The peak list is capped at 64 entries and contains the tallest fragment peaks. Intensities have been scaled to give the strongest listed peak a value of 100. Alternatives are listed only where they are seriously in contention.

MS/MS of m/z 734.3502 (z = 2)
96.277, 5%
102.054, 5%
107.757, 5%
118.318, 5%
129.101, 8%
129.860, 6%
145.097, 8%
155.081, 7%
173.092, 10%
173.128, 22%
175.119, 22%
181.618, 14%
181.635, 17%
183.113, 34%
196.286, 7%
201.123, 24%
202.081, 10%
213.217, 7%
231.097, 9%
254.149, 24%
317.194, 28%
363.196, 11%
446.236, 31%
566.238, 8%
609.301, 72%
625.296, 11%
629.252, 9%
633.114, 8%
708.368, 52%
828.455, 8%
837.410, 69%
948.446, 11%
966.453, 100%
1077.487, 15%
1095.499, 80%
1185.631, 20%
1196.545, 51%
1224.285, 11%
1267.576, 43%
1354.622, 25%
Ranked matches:
- LSATEEEVYEAAR [99%]
Modifications: none | Theoretical neutral mass: 1466.6889 Da | Error: -2.1 ppm | Cleavages seen: 11 of 12 | Precursor neutral mass: 1466.686 Da | Residues whose order the peaks leave open: none
Peak assignments: Imm-E 102.054 | int(AT-CO) 145.097 | int(AT-H2O) 155.081 | int(AT) 173.092 | a2 173.128 | y1 175.119 | b2-H2O 183.113 | b2 201.123 | int(TE) 231.097 | b3-H2O 254.149 | y3 317.194 | y4 446.236 | y5 609.301 | y6 708.368 | y7 837.410 | y8-H2O 948.446 | y8 966.453 | y9-H2O 1077.487 | y9 1095.499 | y10 1196.545 | y11 1267.576 | y12 1354.622

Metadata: Species: Arabidopsis thaliana. The sample: genotype: DCS2 overexpression (YFP tag); treatment: immunoprecipitation bait DCS2 (YFP tag). Enzymatic digestion was performed using trypsin. Spectra were acquired by HCD fragmentation; the instrument was Orbitrap Fusion.